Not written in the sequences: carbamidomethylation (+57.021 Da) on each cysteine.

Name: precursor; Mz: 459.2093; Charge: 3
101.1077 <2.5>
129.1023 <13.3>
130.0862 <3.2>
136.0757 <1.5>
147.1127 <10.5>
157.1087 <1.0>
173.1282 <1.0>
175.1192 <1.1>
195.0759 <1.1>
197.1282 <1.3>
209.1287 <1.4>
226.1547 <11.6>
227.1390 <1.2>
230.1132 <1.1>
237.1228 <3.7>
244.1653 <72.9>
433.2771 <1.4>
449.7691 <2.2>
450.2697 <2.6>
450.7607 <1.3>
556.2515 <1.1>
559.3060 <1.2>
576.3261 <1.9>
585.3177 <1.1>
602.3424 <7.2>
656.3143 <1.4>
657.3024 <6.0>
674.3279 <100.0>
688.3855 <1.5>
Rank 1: TYGQNDHTHFR
ID confidence: 0.60
Close rivals: n/a
Precursor neutral mass: 1374.606 Da
Ion assignments: {"237.1228": "a(2)", "136.0757": "imm(Y)", "556.2515": "y(9)++", "175.1192": "y(1)", "157.1087": "y(1)-H2O"}

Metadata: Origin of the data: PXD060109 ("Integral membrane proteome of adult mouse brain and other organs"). Sample origin: Mus musculus. Sample conditions: genotype: wild type; material: kidney; extract: integral membrane fraction (carbonate-extracted); time: adult. Digestion protease: trypsin.